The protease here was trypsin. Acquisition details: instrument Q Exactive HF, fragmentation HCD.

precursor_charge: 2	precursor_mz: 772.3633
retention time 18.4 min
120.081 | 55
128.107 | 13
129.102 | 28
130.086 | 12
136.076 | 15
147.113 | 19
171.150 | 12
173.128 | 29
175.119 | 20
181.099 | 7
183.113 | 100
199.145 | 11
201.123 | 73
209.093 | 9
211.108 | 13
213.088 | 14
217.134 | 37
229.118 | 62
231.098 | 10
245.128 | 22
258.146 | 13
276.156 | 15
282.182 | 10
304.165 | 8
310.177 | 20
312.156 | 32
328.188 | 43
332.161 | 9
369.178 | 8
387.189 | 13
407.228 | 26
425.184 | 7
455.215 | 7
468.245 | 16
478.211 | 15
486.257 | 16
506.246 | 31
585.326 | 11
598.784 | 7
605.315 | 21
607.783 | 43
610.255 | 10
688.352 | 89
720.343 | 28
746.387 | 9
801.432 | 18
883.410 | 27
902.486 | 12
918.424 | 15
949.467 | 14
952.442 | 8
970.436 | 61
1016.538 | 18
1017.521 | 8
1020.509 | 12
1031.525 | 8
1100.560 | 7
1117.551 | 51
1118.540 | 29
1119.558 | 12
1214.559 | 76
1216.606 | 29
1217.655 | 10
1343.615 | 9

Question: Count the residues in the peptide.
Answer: 13 amino acid residues.

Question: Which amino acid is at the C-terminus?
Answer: Lysine, symbol K.

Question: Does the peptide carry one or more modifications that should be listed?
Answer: No, nothing to report.

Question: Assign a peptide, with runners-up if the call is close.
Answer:
* VTEPFSYDVTEEK (99%)

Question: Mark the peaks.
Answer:
b2-H2O: 183.113
y10: 1214.559
b2: 201.123
y8: 970.436
immonium F: 120.081
y10^2+: 607.783
internal-PF-CO: 217.134
b3-H2O: 312.156
y4: 506.246
a2: 173.128
y1-H2O: 129.102
y6: 720.343
y7: 883.410
internal-PF: 245.128
y5: 605.315
y1: 147.113
immonium Y: 136.076
y2: 276.156
internal-TE-H2O: 213.088
y2-H2O: 258.146
y3-H2O: 387.189
y1-NH3: 130.086
internal-TE: 231.098
internal-PFSYD: 610.255
internal-PFS: 332.161
y10-H2O^2+: 598.784
Probable co-eluting peptide: EVVVTNTLPIDESK/2 at m/z 772.42, with b2 229.118, b3 328.188, y4 478.211, y6 688.352, y7 801.432, y8 902.486